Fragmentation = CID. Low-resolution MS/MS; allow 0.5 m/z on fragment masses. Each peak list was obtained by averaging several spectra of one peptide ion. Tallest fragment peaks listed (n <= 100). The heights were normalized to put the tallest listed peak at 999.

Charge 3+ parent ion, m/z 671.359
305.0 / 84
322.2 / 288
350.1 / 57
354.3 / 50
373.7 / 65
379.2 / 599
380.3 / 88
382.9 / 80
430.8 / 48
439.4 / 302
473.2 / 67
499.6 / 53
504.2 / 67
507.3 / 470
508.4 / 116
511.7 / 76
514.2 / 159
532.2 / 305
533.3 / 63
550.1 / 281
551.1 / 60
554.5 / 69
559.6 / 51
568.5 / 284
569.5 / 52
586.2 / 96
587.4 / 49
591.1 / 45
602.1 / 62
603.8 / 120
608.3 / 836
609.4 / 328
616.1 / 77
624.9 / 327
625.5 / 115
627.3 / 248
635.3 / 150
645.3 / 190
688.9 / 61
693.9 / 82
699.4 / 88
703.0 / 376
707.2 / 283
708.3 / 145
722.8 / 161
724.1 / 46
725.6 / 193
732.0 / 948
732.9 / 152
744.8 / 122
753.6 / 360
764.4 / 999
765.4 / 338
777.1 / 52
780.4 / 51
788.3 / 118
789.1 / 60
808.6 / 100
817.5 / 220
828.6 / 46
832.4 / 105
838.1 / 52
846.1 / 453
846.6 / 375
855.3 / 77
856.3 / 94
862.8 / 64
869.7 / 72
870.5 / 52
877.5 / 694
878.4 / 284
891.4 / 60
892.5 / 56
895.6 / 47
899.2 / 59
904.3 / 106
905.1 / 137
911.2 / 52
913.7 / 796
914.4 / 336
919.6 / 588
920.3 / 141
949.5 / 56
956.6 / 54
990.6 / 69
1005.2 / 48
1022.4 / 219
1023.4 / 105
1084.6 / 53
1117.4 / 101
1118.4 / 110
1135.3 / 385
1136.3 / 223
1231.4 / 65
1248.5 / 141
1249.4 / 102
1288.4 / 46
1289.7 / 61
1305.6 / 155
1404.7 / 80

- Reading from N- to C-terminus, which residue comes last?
  That is arginine (R).

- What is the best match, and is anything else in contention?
  SVYSIINNMIIGVTQGFR (near certain, 99%)

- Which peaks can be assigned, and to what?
  764.4	y(7)
732.0	y(13)++
608.3	y(5)
913.7	y(16)++
877.5	y(8)
379.2	y(3)
919.6	b(17)++
507.3	y(4)
846.1	b(16)++
703.0	b(13)++
753.6	b(14)++
765.4	y(7) 13C
609.4	y(5) 13C
624.9	b(11)++
439.4	y(8)++
322.2	y(2)
568.5	b(10)++
878.4	y(8) 13C
817.5	b(15)++
1022.4	b(9)
1305.6	b(12)
788.3	y(14)++
508.4	y(4) 13C
1023.4	b(9) 13C
832.4	y(15)++
808.6	b(15)-H2O++
380.3	y(3) 13C
693.9	b(13)-H2O++
1404.7	b(13)
382.9	y(7)++
511.7	b(9)++
990.6	y(9)
891.4	b(8)
350.1	b(3)
354.3	y(6)++

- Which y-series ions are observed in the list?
  y2, y3, y4, y5, y6, y7, y8, y9, y13, y14, y15 and y16.

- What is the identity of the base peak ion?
  The ion observed at m/z 764.4 is y(7). It represents the last 7 residues (GVTQGFR), charge 1+.

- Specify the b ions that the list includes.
  b3, b8, b9, b10, b11, b12, b13, b14, b15, b16 and b17.